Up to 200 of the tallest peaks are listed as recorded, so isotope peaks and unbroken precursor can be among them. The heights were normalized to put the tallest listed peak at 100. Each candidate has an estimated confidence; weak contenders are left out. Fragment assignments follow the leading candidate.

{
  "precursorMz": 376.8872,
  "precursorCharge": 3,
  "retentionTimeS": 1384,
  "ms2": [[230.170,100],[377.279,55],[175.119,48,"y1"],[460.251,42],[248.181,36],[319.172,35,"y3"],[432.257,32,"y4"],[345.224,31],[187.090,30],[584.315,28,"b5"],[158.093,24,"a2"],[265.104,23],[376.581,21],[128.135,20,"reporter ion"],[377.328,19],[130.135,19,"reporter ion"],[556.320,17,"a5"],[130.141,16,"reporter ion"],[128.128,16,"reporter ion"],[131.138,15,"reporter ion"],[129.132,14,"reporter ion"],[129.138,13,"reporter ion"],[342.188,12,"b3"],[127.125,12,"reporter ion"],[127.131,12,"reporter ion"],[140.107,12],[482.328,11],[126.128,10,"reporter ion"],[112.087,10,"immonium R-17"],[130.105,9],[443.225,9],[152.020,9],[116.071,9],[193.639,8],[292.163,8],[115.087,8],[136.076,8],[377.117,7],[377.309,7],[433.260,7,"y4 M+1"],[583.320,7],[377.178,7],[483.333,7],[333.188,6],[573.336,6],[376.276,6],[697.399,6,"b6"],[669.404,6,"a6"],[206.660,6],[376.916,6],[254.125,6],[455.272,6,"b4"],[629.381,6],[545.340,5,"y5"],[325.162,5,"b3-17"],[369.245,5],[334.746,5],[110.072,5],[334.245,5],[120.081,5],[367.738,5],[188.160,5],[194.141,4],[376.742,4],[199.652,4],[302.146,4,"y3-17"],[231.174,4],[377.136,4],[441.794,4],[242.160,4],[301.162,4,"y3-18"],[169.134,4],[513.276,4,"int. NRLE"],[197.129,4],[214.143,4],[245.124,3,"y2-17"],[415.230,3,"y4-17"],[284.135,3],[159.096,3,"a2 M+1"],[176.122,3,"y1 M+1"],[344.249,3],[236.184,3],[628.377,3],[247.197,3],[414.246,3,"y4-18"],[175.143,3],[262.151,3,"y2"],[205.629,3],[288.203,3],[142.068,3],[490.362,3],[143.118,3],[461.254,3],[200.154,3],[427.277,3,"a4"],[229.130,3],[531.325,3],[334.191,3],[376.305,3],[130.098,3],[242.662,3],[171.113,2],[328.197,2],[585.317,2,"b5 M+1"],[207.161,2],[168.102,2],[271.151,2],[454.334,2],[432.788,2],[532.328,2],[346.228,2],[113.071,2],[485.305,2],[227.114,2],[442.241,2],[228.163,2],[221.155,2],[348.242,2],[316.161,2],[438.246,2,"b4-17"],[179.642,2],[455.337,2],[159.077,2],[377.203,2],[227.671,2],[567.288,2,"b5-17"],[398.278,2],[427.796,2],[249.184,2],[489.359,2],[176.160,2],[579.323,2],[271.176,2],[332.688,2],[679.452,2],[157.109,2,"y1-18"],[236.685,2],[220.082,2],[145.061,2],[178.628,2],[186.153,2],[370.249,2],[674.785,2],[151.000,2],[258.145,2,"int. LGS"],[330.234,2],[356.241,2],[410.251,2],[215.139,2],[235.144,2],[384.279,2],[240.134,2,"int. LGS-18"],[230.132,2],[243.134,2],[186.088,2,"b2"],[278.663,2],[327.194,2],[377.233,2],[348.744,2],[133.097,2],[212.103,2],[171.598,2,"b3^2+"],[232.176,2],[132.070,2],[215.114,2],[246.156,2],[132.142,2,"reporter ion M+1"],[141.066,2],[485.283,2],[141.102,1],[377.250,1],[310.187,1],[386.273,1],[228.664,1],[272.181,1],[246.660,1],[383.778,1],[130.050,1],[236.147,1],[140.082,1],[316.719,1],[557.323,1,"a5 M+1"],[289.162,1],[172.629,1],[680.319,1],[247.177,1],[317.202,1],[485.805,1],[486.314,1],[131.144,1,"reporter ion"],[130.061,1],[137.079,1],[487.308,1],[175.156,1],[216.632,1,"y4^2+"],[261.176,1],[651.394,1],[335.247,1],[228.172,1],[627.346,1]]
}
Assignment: ANRLELLGSR
Probability: 99%
PTMs: none
Theoretical neutral mass: 1127.6411 Da
Matched intensity: 35%
Precursor neutral mass: 1127.640 Da

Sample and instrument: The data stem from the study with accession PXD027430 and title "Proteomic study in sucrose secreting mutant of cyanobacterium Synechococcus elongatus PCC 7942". Species sampled: Synechococcus elongatus PCC 7942 = FACHB-805. Proteomic analysis of a Synechococcus elongatus PCC 7942 strain engineered for inducible sucrose secretion, to see how sucrose export changes the proteome. Samples were TMT-labelled and pooled, so the single run holds several conditions mixed together. Cleaved with trypsin. Measurements were performed with Q Exactive HF as the instrument.